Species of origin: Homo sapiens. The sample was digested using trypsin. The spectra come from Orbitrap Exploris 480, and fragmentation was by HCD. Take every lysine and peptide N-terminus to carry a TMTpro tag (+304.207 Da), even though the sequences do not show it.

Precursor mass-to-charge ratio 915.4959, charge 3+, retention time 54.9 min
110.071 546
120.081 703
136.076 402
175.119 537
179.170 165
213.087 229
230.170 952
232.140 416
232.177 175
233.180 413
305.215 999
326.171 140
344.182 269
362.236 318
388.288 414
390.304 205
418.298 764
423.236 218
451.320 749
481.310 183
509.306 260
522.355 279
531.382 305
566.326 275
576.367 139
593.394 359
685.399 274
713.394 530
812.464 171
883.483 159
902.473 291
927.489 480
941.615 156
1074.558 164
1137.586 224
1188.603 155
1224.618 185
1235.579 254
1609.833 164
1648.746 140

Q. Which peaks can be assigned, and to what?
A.
mz,ion
451.320,y1 +K
522.355,y2 +A
593.394,y3 +A
362.236,b1 +G
509.306,b2 +F
566.326,b3 +G
713.394,b4 +F
812.464,b5 +V
927.489,b6 +D
1074.558,b7 +F
1188.603,b8 +N
1648.746,b12
576.367,y3-NH3
481.310,a2
685.399,a4
120.081,immonium F
305.215,cleaved tag

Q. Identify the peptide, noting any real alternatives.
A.
- GFGFVDFNSEEDAKAAK: very strong, 99%

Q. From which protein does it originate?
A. Nucleolin (NCL, P19338), residues 611 to 627.

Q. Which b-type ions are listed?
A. b1, b2, b3, b4, b5, b6, b7, b8 and b12.

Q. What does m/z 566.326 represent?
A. What appears at m/z 566.326 is b3, namely the first 3 residues (GFG), charge 1+.